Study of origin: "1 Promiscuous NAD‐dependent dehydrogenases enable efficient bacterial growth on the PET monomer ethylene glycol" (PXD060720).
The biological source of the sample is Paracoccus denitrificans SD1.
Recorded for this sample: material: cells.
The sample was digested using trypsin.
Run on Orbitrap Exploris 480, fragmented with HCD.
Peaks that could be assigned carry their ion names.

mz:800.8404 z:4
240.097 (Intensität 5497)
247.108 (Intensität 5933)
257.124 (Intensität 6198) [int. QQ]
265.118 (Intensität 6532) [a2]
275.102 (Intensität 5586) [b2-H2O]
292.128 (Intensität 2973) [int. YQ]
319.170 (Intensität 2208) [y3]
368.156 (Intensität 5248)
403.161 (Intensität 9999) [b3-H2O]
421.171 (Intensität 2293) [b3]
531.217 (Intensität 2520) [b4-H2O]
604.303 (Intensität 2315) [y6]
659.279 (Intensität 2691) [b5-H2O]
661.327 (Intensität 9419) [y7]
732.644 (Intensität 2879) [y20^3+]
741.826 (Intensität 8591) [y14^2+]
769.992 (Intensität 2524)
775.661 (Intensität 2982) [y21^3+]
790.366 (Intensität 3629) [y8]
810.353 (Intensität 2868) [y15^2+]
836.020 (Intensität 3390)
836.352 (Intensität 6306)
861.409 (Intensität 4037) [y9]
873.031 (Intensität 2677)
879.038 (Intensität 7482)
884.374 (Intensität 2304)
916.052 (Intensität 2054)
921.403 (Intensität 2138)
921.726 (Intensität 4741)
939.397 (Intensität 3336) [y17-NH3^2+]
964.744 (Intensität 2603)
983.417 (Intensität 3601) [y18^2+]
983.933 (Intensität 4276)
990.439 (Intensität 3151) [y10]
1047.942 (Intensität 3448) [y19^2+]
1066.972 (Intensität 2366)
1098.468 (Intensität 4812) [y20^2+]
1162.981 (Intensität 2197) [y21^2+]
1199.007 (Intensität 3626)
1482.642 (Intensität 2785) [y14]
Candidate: EYQQQQAETEAQM(+15.99)HPEHEEAEGGEVSGR (confidence 90%)
Monoisotopic mass: 3199.3385 Da; Precursor error: -1.9 ppm; Share of listed intensity explained: 62%; Source protein: Protein translocase subunit SecA (secA, A1B592); Taxon: Paracoccus denitrificans